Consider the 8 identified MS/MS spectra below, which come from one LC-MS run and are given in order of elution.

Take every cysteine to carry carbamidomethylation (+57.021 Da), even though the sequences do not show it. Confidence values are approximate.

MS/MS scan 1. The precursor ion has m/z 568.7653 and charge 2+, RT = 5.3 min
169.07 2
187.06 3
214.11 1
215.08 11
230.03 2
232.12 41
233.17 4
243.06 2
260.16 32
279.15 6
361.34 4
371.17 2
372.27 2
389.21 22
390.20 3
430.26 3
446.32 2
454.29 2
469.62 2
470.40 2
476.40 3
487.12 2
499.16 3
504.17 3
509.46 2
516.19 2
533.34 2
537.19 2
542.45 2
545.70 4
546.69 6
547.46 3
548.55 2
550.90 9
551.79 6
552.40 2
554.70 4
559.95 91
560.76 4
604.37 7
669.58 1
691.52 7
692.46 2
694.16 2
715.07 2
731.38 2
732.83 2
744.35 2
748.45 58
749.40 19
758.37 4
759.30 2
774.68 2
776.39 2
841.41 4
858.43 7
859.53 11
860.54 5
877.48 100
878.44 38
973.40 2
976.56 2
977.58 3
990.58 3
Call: CVEGSQDTIK
Certainty: almost certain, 99%
Next best: none in contention
Error: -1.7 ppm
Measured neutral mass: 1135.516 Da
Stretches of unproven order: T8-I9
Peak labels: 232.12: a2+; 260.16: b2+ or y2+; 361.34: y3+; 371.17: b3-H2O+; 389.21: b3+; 390.20: b3+ M+1; 446.32: b4+; 476.40: y4+; 559.95: precursor-H2O++; 604.37: y5+; 691.52: y6+; 692.46: y6+ M+1; 748.45: y7+; 749.40: y7+ M+1; 758.37: b7-H2O+; 776.39: b7+; 859.53: y8-H2O+ or b8-H2O+; 877.48: y8+; 878.44: y8+ M+1; 976.56: y9+; 990.58: b9+

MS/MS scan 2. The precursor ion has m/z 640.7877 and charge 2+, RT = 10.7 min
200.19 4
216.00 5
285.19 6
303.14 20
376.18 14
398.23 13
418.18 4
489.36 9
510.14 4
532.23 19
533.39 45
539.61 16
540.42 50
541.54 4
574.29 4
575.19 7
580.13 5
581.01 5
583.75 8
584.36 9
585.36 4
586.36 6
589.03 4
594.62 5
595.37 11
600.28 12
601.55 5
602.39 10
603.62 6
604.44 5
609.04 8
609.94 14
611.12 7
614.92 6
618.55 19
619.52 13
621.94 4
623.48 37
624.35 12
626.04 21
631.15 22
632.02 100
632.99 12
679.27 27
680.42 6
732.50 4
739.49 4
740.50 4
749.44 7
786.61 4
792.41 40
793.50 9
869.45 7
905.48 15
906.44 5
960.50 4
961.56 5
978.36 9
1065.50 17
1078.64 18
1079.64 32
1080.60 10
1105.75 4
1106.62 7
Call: NTCILM[Oxidation]NDQR
Certainty: almost certain, 99%
Next best: none in contention
Error: -3.2 ppm
Measured neutral mass: 1279.561 Da
Stretches of unproven order: none
Peak labels: 216.00: b2+; 285.19: y2-H2O+; 303.14: y2+; 376.18: b3+; 418.18: y3+; 489.36: b4+; 532.23: y4+; 533.39: y8++; 574.29: a5+; 583.75: y9++; 602.39: b5+; 632.02: precursor-H2O++; 679.27: y5+; 680.42: y5+ M+1; 749.44: b6+; 792.41: y6+; 793.50: y6+ M+1; 905.48: y7+; 906.44: y7+ M+1; 960.50: b8-H2O+; 978.36: b8+; 1065.50: y8+; 1106.62: b9+

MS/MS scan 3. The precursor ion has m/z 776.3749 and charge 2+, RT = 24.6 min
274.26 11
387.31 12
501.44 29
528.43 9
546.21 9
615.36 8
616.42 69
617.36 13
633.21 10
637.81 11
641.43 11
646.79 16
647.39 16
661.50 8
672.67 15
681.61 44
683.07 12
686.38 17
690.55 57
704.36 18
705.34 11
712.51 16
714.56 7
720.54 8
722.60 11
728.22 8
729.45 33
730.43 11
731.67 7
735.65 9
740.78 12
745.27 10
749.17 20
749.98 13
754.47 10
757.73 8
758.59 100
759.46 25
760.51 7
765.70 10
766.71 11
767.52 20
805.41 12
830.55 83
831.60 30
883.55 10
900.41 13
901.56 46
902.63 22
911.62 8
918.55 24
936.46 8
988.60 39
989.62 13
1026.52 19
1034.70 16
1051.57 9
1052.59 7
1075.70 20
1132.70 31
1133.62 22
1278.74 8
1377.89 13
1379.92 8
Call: ATSCGSSATLDNIVR
Certainty: almost certain, 99%
Next best: none in contention
Error: -0.4 ppm
Measured neutral mass: 1550.735 Da
Stretches of unproven order: A1-T2, V14-R15
Peak labels: 274.26: y2+; 387.31: y3+; 501.44: y4+; 546.21: b6-H2O+; 616.42: y5+; 617.36: y5+ M+1; 633.21: b7-H2O+; 646.79: y12++; 681.61: y13-H2O++; 690.55: y13++; 704.36: b8-H2O+; 705.34: b8-H2O+ M+1; 712.51: y6-NH3+; 729.45: y6+; 730.43: y6+ M+1; 767.52: precursor-H2O++; 805.41: b9-H2O+; 830.55: y7+; 831.60: y7+ M+1; 883.55: y8-H2O+; 901.56: y8+; 902.63: y8+ M+1; 918.55: b10-H2O+; 936.46: b10+; 988.60: y9+; 989.62: y9+ M+1; 1051.57: b11+; 1052.59: b11+ M+1; 1075.70: y10+; 1132.70: y11+; 1133.62: y11+ M+1; 1278.74: b13+; 1379.92: y13+

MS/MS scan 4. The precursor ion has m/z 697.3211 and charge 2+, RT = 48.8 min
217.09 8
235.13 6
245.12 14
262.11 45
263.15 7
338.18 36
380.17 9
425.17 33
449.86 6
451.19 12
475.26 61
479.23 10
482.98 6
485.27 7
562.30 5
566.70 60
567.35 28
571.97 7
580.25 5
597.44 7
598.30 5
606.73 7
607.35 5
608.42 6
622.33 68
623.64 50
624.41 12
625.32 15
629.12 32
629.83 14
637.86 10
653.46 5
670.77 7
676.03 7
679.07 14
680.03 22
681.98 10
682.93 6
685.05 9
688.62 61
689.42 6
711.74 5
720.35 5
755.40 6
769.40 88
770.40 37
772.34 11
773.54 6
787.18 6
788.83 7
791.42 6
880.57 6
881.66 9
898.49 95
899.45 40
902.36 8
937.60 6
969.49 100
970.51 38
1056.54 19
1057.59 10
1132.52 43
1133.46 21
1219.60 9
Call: FNYAEFFHYR
Certainty: almost certain, 99%
Next best: none in contention
Error: +1.8 ppm
Measured neutral mass: 1392.628 Da
Stretches of unproven order: none
Peak labels: 245.12: b2-NH3+; 262.11: b2+; 338.18: y2+; 425.17: b3+; 449.86: y6++; 475.26: y3+; 479.23: b4-NH3+; 485.27: y7++; 566.70: y8++; 607.35: b5-H2O+; 622.33: y4+; 623.64: y9++; 625.32: b5+; 688.62: precursor-H2O++; 755.40: b6-NH3+; 769.40: y5+; 770.40: y5+ M+1; 772.34: b6+; 880.57: y6-H2O+; 898.49: y6+; 899.45: y6+ M+1; 902.36: b7-NH3+; 969.49: y7+; 970.51: y7+ M+1; 1056.54: b8+; 1057.59: b8+ M+1; 1132.52: y8+; 1133.46: y8+ M+1; 1219.60: b9+

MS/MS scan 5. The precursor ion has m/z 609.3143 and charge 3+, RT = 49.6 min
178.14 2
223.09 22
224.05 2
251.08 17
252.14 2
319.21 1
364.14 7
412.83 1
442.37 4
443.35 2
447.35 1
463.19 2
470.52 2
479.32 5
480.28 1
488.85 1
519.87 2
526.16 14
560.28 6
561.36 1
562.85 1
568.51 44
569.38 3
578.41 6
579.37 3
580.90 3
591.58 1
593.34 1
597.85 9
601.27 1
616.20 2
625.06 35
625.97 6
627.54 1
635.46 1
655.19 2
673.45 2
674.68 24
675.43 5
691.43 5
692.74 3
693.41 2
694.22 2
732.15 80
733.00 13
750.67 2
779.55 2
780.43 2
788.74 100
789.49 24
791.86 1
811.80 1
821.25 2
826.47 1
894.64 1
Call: SYLDVLPVDHNMPIGR
Certainty: almost certain, 99%
Next best: none in contention
Error: +1.0 ppm
Measured neutral mass: 1824.921 Da
Stretches of unproven order: S1-Y2, V8-M12, P13-R16
Peak labels: 223.09: a2+; 251.08: b2+; 364.14: b3+; 442.37: y4+; 443.35: y4+ M+1; 479.32: b4+; 480.28: b4+ M+1; 519.87: y9++; 526.16: y14+++; 560.28: b5-H2O+; 561.36: b5-H2O+ M+1; 568.51: y10++; 578.41: b5+; 579.37: b5+ M+1; 625.06: y11++; 674.68: y12++; 691.43: b6+; 732.15: y13++; 788.74: y14++

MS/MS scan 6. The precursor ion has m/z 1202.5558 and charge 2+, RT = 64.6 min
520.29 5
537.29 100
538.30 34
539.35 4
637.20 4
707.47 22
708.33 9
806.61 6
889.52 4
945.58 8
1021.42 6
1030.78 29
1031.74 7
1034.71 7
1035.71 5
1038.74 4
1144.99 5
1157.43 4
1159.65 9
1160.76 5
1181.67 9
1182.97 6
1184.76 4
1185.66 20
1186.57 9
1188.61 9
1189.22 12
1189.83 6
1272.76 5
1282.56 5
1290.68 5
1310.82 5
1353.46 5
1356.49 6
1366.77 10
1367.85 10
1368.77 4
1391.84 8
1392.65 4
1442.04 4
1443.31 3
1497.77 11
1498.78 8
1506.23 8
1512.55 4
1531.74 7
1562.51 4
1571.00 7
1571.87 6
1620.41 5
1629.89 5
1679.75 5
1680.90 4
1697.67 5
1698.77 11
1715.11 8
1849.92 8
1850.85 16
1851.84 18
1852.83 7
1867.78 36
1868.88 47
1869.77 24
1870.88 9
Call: EMASDNQMMGQFDLVGIPPAPR
Certainty: highly likely, 90%
Next best: none in contention
Error: -2.1 ppm
Measured neutral mass: 2403.097 Da
Stretches of unproven order: E1-D5, N6-M8, G10-Q11, D13-L14, G16-I17, P18-R22
Peak labels: 520.29: y5-NH3+; 537.29: y5+; 538.30: y5+ M+1; 707.47: y7+; 708.33: y7+ M+1; 806.61: y8+; 1021.42: b9-NH3+; 1034.71: y10+; 1035.71: y10+ M+1; 1181.67: y11+; 1353.46: b12-NH3+; 1366.77: y13+; 1367.85: y13+ M+1; 1497.77: y14+; 1498.78: y14+ M+1; 1679.75: b15-H2O+; 1680.90: b15-H2O+ M+1; 1697.67: b15+; 1849.92: b17-H2O+; 1850.85: b17-NH3+; 1851.84: b17-NH3+ M+1; 1867.78: b17+; 1868.88: b17+ M+1; 1870.88: y17+

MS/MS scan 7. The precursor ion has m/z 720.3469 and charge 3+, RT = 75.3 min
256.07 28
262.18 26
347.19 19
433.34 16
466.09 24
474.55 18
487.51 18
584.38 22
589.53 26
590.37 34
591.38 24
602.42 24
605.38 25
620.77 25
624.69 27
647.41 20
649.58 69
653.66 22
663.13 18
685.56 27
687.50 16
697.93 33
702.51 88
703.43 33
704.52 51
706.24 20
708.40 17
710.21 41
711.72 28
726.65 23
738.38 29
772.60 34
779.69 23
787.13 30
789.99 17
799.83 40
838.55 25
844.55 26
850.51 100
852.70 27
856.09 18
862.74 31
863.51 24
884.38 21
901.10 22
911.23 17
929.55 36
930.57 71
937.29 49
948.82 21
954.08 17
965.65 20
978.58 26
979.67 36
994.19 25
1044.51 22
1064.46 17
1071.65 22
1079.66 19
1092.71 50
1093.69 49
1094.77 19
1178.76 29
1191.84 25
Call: ELDPFIFGM[Oxidation]YPEVEELSK
Certainty: almost certain, 99%
Next best: none in contention
Error: +0.4 ppm
Measured neutral mass: 2158.019 Da
Stretches of unproven order: E1-F5, I6-F7, M9-Y10, P11-E12, L16-K18
Peak labels: 347.19: y3+; 466.09: y8++; 584.38: b5-H2O+; 602.42: b5+; 605.38: y5+; 620.77: y10++; 649.58: y11++; 687.50: y6-NH3+ or a6+; 704.52: y6+; 779.69: y13++; 862.74: b7+; 930.57: y8+

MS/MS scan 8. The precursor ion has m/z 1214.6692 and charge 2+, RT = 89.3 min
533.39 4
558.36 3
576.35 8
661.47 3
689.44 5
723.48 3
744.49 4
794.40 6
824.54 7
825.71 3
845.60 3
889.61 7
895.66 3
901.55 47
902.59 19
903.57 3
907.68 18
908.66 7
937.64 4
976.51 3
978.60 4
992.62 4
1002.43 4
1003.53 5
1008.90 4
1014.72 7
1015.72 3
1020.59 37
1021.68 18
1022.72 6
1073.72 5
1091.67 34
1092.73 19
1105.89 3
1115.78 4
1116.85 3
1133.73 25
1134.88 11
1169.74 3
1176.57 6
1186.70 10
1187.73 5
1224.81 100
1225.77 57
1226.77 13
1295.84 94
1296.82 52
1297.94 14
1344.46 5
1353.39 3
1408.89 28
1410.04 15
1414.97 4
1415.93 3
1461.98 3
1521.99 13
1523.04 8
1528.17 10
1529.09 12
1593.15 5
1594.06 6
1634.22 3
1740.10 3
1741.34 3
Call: LPVYTDFALIAPLLPATVCPTR
Certainty: highly likely, 90%
Next best: none in contention
Error: +0.1 ppm
Measured neutral mass: 2427.324 Da
Stretches of unproven order: L1-Y4, T5-D6, P12-L13, P15-V18, C19-R22
Peak labels: 533.39: y4+; 661.47: a6+; 689.44: b6+; 889.61: b8-H2O+; 901.55: y8+; 902.59: y8+ M+1; 907.68: b8+; 908.66: b8+ M+1; 978.60: y18++; 992.62: a9+; 1014.72: y9+; 1015.72: y9+ M+1; 1020.59: b9+; 1021.68: b9+ M+1; 1115.78: b10-H2O+; 1116.85: b10-H2O+ M+1; 1133.73: b10+; 1134.88: b10+ M+1; 1186.70: b11-H2O+; 1187.73: b11-H2O+ M+1; 1224.81: y11+; 1225.77: y11+ M+1; 1295.84: y12+; 1296.82: y12+ M+1; 1408.89: y13+; 1410.04: y13+ M+1; 1414.97: b13+; 1415.93: b13+ M+1; 1521.99: y14+; 1523.04: y14+ M+1; 1528.17: b14+; 1593.15: y15+; 1740.10: y16+

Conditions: Biological source: Trypanosoma brucei brucei TREU927. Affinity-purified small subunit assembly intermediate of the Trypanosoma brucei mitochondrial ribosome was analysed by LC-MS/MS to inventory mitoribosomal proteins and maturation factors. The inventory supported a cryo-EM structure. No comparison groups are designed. Sample conditions: strain: TREU927; material: affinity-purified mitoribosomal small subunit assembly intermediate. Digested with trypsin. Instrument | LTQ Orbitrap Elite. Expect fragment mass errors of up to 0.5 m/z.